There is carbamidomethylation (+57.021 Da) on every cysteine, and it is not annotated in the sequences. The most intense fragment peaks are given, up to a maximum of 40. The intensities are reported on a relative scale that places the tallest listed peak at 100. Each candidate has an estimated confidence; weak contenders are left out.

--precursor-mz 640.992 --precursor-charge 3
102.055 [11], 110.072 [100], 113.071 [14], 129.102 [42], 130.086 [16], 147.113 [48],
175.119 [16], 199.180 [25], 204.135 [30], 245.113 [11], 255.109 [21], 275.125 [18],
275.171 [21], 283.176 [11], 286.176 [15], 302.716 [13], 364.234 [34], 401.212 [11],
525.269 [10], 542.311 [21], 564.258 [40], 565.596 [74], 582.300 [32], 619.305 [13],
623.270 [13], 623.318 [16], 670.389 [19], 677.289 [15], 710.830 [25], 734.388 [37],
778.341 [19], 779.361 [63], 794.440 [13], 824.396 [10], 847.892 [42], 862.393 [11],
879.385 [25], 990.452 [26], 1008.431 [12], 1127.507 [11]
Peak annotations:
147.113 → y1 +K
204.135 → y2 +G
275.171 → y3 +A
619.305 → y7
862.393 → y9 +N[Deamidated]Q
990.452 → y11 +GA
1127.507 → y12 +H
564.258 → y12++
710.830 → y15++ +GVH
779.361 → y16++ +H
847.892 → y17++ +H
565.596 → y17+++
364.234 → b3 +LIH
794.440 → b7
129.102 → y1-H2O
130.086 → y1-NH3
199.180 → a2
275.125 → int(HH)
102.055 → immonium E
110.072 → immonium H
Candidate: LIHHGVHHGAN[Deamidated]QAGSEAGK
Estimated confidence: 45%
Alternative assignments: LIHHGVHHGANQ[Deamidated]AGSEAGK (prob. 40%)

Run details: The sample originates from Homo sapiens. Sample details: material: saliva; clinical group: healthy; fraction: 6. Peptides were generated by digestion with trypsin. Fragmentation method: HCD.